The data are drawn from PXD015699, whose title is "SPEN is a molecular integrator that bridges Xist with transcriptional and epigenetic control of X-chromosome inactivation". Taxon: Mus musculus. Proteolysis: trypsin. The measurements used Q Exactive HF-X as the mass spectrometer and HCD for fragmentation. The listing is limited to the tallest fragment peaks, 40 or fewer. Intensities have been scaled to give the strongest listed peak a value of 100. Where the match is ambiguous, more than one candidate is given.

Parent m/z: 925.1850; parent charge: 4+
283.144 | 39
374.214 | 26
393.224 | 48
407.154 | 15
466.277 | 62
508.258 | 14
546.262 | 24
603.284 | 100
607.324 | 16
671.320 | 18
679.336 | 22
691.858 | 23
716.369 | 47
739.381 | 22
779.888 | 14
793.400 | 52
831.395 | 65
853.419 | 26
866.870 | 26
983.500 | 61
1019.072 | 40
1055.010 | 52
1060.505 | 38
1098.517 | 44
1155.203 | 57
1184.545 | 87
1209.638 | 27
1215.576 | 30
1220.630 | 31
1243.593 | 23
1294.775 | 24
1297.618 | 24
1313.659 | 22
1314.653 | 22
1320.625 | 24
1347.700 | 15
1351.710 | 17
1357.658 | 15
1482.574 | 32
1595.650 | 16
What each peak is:
- y3 +FAR, 393.224
- y4 +D, 508.258
- y5 +V, 607.324
- y6 +W, 793.400
- y10, 1220.630
- y13²⁺ +SNH, 779.888
- y14²⁺ +F, 853.419
- y16²⁺ +FL, 983.500
- y18³⁺ +LH, 739.381
- y29³⁺, 1155.203
- b4, 407.154
- b13, 1482.574
- b14 +L, 1595.650
- b15²⁺ +H, 866.870
Best candidate: FSGDLDDQTCREDLHFLFSNHGEIKWVDFAR
Match confidence: 0.90
Modifications: none
Monoisotopic mass: 3696.7056 Da
Bond coverage: 12 of 30
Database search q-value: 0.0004
Source protein: Lupus La protein homolog (Ssb, P32067)
Protein positions: 235-265
Protein's organism: Mus musculus
Neutral mass: 3696.711 Da
Residues whose order the peaks leave open: F1-S2, G3-D4, L5-D13, F16-L17, S19-H21, G22-K25, F29-R31